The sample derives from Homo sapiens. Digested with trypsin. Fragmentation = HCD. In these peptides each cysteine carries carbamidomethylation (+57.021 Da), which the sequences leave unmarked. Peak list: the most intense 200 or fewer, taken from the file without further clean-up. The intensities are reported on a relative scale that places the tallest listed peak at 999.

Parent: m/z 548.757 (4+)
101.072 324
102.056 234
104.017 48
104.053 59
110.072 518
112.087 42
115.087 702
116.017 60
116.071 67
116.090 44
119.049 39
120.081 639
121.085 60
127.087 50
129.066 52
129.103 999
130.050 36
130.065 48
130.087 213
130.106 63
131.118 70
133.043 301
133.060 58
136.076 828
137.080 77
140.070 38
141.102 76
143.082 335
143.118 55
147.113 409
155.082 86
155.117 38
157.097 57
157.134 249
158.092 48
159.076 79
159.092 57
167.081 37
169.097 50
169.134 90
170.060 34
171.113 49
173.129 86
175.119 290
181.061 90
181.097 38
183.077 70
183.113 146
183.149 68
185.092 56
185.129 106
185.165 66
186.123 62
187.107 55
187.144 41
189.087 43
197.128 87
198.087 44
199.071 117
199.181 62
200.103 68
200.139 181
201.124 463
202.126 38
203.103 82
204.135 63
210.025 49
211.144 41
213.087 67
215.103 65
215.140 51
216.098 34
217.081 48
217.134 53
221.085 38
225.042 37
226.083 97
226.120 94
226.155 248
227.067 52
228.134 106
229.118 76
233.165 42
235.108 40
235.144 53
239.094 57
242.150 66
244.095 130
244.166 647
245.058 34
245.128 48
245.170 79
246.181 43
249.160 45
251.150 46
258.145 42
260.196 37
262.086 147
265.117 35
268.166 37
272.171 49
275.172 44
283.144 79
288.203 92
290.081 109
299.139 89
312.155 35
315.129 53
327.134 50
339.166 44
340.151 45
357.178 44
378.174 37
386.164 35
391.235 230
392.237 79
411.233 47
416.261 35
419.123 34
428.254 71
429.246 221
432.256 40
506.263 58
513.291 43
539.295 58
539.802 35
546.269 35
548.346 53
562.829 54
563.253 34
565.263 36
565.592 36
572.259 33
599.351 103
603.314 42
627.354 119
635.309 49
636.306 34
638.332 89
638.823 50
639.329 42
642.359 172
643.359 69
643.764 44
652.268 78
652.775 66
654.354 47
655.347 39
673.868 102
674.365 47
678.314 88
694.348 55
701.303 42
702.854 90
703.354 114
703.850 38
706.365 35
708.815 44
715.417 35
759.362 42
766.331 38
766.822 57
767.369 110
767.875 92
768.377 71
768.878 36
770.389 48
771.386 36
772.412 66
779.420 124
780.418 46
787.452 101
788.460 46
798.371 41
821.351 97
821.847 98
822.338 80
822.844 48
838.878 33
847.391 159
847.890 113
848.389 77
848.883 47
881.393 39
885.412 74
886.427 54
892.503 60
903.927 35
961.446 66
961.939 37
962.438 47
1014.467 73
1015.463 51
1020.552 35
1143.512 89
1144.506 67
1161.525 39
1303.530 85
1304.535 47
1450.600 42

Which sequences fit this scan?
AAQDLCEEALRHYEDFPK (prob. 99%)

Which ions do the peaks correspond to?
129.10 [y1-H2O] | 136.08 [Imm-Y] | 115.09 [a2] | 244.17 [y2] | 120.08 [Imm-F] | 110.07 [Imm-H] | 147.11 [y1] | 143.08 [b2] | 101.07 [Imm-Q] | 133.04 [Imm-C(cam)] | 226.16 [y2-H2O] | 102.06 [Imm-E] | 391.24 [y3] | 130.09 [y1-NH3] | 847.39 [y13^2] | 703.35 [y11^2+i] | 847.89 [y13^2+i] | 767.37 [y12^2] | 767.88 [y12^2+i] | 702.85 [y11^2] | 638.33 [y10^2] | 245.17 [y2+i] | 392.24 [y3+i] | 848.39 [y13^2+2i] | 137.08 [Imm-Y+i] | 768.38 [y12^2+2i] | 961.45 [y15^2] | 121.09 [Imm-F+i] | 506.26 [y4] | 315.13 [int(AQD)] | 635.31 [y5] | 848.88 [y13^2+3i] | 357.18 [int(QDL)] | 116.09 [a2+i] | 112.09 [Imm-R-NH3] | 798.37 [y6] | 703.85 [y11^2+2i] | 565.26 [y13^3] | 768.88 [y12^2+3i] | 546.27 [y8^2] | 903.93 [y14^2] | 386.16 [b4] | 419.12 [int(CEE)] | 838.88 [y13-NH3^2]

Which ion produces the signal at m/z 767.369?
The ion at m/z 767.369 is y12^2, corresponding to the last 12 residues (EEALRHYEDFPK), charge 2+.

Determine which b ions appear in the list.
b2 and b4.